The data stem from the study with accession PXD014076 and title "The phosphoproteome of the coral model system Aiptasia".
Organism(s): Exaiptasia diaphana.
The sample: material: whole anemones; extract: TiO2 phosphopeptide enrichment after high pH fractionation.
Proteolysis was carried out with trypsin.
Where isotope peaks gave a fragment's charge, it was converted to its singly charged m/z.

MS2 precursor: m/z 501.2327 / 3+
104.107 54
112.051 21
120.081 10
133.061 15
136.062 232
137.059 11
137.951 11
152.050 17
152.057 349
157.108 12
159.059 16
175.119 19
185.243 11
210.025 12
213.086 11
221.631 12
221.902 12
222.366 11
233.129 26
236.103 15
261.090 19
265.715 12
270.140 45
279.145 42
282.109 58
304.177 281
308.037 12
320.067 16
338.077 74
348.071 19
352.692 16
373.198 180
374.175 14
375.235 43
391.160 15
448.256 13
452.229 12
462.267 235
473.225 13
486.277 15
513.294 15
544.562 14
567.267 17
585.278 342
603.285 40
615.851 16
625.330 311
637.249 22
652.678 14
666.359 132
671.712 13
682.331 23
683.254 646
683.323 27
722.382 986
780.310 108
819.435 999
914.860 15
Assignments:
y1 +R 175.119
y3 +SI 375.235
y4 +S 462.267
y5 +Y 625.330
y6 +P 722.382
y7 +P 819.435
b2 +RF 304.177
b5 +S(+79.97)PD 683.254
b6 +P 780.310
y1-H2O 157.108
y6-H2O 2+ 352.692
b3-H3PO4 373.198
b5-H3PO4 585.278
b6-H3PO4 682.331
internal PD 213.086
immonium F 120.081
Putative peptide: RFS(+79.97)PDPPYSSIR
Probability: 99%
Modifications: phosphorylation on S3
Molecular formula: C64H97N18O22P
Intensity explained: 73%
Bond coverage: 7 of 11
Precursor neutral mass: 1500.676 Da
Order taken from the database: R1-F2, S3-D5, S10-I11